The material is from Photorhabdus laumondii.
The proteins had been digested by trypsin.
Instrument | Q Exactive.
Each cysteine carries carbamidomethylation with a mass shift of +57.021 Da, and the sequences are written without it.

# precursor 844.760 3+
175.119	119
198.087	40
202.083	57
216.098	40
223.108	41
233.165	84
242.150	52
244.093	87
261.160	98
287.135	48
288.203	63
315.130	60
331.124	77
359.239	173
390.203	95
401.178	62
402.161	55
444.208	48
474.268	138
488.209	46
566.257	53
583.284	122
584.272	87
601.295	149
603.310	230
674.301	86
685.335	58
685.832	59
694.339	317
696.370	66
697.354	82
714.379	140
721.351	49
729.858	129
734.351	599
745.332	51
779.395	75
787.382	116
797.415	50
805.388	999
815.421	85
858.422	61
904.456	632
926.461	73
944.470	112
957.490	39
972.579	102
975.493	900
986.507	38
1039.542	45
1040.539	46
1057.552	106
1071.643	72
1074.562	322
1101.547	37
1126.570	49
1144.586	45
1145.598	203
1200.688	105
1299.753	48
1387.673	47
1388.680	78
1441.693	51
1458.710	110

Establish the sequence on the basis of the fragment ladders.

Precursor (3+) at m/z 844.760: neutral mass 2531.258 Da.

y-ion series, C-terminus onward, starting at 19.018 (water plus a proton):
y1 175.119: +156.101 = R
y2 288.203: +113.084 = L/I
y3 359.239: +71.036 = A
y4 474.268: +115.029 = D
y5 603.310: +129.042 = E
y6 734.351: +131.041 = M
y7 805.388: +71.037 = A
y8 904.456: +99.068 = V
y9 975.493: +71.037 = A
y10 1074.562: +99.069 = V
y11 1145.598: +71.036 = A
y13 1388.680: +243.082 = possibly D + Q, or E + N, or G + W
From the last y ion to the whole peptide (MH+): 1143.59 = residues not identified by this step

The b ladder begins at 1.007 (a proton) and is read from the N-terminus:
b? 216.098: +215.091 = possibly N + T, or Q + S
b? 287.135: +71.037 = A
b? 401.178: +114.043 = N
b? 488.209: +87.031 = S
b? 601.295: +113.086 = L/I
b? 714.379: +113.084 = L/I
b? 815.421: +101.042 = T
b? 944.470: +129.049 = E
b? 1057.552: +113.082 = L/I
b? 1144.586: +87.034 = S
b? 1387.673: +243.087 = possibly D + Q, or E + N, or G + W
b? 1458.710: +71.037 = A

What the steps support is [215.091]ANSLLTELS[243.087]AVAVAMEDALR; they leave the rest open. Any L could be I.

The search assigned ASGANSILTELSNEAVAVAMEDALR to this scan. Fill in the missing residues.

215.091: ASG, 215.091 by calculation
243.087: NE, 243.086 by calculation
Calculated mass 2531.254 Da; observed 2531.258 Da.

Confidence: 99%
Peak annotations: 175.12 -> y1 | 198.09 -> b3-H2O | 202.08 -> internal-NS | 216.10 -> b3 | 242.15 -> internal-AVA | 244.09 -> internal-NE | 287.14 -> b4 | 288.20 -> y2 | 315.13 -> internal-NEA | 331.12 -> internal-SNE | 359.24 -> y3 | 401.18 -> b5 | 402.16 -> internal-SNEA | 444.21 -> internal-ELSN | 474.27 -> y4 | 488.21 -> b6 | 583.28 -> b7-H2O | 584.27 -> b7-NH3 | 601.30 -> b7 | 603.31 -> y5 | 696.37 -> b8-H2O | 697.35 -> b8-NH3 | 714.38 -> b8 | 734.35 -> y6 | 787.38 -> y7-H2O | 797.42 -> b9-H2O | 805.39 -> y7 | 815.42 -> b9 | 904.46 -> y8 | 926.46 -> b10-H2O | 944.47 -> b10 | 957.49 -> y9-H2O | 975.49 -> y9 | 1039.54 -> b11-H2O | 1040.54 -> b11-H2O isotope | 1057.55 -> b11 | 1074.56 -> y10 | 1126.57 -> b12-H2O | 1144.59 -> b12 | 1145.60 -> y11 | 1387.67 -> b14 | 1388.68 -> y13 | 1441.69 -> b15-NH3 | 1458.71 -> b15
Probably co-isolated: LFEVEVEGVNTLLVK (2+), giving 261.16 -> b2 | 390.20 -> b3 | 972.58 -> y9 | 1071.64 -> y10 | 1200.69 -> y11 | 1299.75 -> y12